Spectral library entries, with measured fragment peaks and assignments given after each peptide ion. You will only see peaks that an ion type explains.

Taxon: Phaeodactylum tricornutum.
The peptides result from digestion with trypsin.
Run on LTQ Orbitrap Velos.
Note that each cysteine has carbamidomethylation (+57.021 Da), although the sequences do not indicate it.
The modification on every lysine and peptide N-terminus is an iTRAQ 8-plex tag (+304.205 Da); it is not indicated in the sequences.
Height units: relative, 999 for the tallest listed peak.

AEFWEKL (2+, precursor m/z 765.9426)
1026.59[91](y5) 967.48[336](b5) 838.44[289](b4) 810.44[255](a4)
693.44[111](y3) 675.43[135](y3-H2O) 652.36[686](b3) 624.36[291](a3)
564.40[385](y2) 505.29[949](b2) 477.29[215](a2) 376.25[999](b1)
348.25[109](a1) 305.21[556](whole tag) 159.09[744](W immonium) 102.06[248](E immonium)
Confidence in the match: very likely